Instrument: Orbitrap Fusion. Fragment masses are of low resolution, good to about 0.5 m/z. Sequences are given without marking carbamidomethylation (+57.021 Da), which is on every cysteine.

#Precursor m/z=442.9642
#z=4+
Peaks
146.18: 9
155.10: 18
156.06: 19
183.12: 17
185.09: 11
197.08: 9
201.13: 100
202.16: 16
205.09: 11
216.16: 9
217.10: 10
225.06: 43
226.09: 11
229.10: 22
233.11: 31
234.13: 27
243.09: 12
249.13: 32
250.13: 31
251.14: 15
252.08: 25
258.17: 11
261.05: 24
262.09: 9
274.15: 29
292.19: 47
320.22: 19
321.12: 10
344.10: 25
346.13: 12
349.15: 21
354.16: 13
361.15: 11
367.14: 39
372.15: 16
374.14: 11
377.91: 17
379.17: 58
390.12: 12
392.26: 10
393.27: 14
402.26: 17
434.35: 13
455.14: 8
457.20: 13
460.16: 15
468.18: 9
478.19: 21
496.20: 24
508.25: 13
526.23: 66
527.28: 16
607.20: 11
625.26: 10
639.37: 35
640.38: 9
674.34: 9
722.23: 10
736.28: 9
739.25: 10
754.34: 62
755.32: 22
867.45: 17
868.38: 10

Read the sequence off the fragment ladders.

Charge 4+ and m/z 442.9642 put the neutral mass of the precursor at 1767.828 Da.

The y-ion series, read from the C-terminus, with a start of 19.018 (water plus a proton):
y? 155.10: +136.08 = a gap (residues unknown)
y? 292.19: +137.09 = H
y? 379.17: +86.98 = S
y? 526.23: +147.06 = F
y? 639.37: +113.14 = L/I
y? 754.34: +114.97 = D
y? 867.45: +113.11 = L/I
The last y ion falls 901.38 short of MH+, which corresponds to a gap (residues unknown)

From a start of one proton (1.007), the b ions read from the N-terminal end:
b2 252.08: +251.07 = maybe H + N; order not shown
b3 367.14: +115.06 = D
b4 496.20: +129.06 = E
b5 625.26: +129.06 = E
b6 739.25: +113.99 = N

The complement of y 867.45 lies 163.14 from b 739.25: Y

These steps get as far as (251.07 Da)DEENYLDLFSH(136.08 Da), leaving the gaps open. L = Leu or Ile.

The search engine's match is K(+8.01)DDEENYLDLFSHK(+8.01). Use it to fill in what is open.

Gap 251.07 -> K(+8.01)D (251.136)
Gap 136.08 -> K(+8.01) (136.109)
Whole peptide: calculated 1767.829 Da, measured 1767.828.

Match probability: 0.99
Annotated peaks: [(155.10, "y1 +K(+8.01)"), (292.19, "y2 +H"), (379.17, "y3 +S"), (526.23, "y4 +F"), (639.37, "y5 +L"), (754.34, "y6 +D"), (867.45, "y7 +L"), (434.35, "y7++"), (252.08, "b2 +K(+8.01)D"), (367.14, "b3 +D"), (496.20, "b4 +E"), (625.26, "b5 +E"), (739.25, "b6 +N"), (274.15, "y2-H2O"), (349.15, "b3-H2O"), (478.19, "b4-H2O"), (607.20, "b5-H2O"), (722.23, "b6-NH3"), (468.18, "a4 or y11+++"), (508.25, "b8++ or y4-H2O"), (527.28, "y4 isotope"), (640.38, "y5 isotope"), (755.32, "y6 isotope"), (868.38, "y7 isotope")]